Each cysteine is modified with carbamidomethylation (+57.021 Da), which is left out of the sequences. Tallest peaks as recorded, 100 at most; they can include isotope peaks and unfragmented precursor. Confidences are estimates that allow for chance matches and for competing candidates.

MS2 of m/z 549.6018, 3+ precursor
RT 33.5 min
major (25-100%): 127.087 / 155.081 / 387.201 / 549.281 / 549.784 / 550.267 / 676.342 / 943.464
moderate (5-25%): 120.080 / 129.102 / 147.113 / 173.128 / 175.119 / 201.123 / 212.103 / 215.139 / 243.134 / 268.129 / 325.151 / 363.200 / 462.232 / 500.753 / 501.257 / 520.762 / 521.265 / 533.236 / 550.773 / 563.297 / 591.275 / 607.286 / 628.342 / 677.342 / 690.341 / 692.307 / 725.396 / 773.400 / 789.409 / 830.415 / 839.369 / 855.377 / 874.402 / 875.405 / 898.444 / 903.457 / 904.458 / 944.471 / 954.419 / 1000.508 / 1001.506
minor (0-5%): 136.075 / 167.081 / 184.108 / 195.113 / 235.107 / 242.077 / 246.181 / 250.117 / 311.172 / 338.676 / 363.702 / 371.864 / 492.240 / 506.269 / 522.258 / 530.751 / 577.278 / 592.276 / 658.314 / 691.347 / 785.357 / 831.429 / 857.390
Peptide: GPP(+15.99)GPQGPP(+15.99)GPP(+15.99)GPSFR - leaning, 75%; else none of these - doubtful, 25%
Fragment matches:
* 676.342 = y6
* 943.464 = y9
* 127.087 = a2
* 387.201 = y7^2
* 155.081 = b2
* 677.342 = y6 isotope
* 874.402 = b10
* 690.341 = y14^2
* 944.471 = y9 isotope
* 175.119 = y1
* 325.151 = b4
* 773.400 = y7
* 533.236 = b6-NH3
* 830.415 = y8
* 520.762 = y10^2
* 954.419 = b11-NH3
* 268.129 = b3
* 563.297 = y5
* 521.265 = y10^2 isotope
* 607.286 = b7
* 120.080 = F immonium
* 875.405 = b10 isotope
* 235.107 = int(SF)
* 857.390 = b10-NH3
* 338.676 = y6^2
* 506.269 = y4
* 250.117 = b3-H2O

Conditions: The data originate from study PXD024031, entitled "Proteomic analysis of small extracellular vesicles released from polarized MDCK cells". The sample was obtained from Canis lupus familiaris. The sample: strain: MDCK; material: small extracellular vesicles (100,000 g pellet) from conditioned medium; medium: culture medium without fetal bovine serum. Protease used: trypsin. The data come from Q Exactive.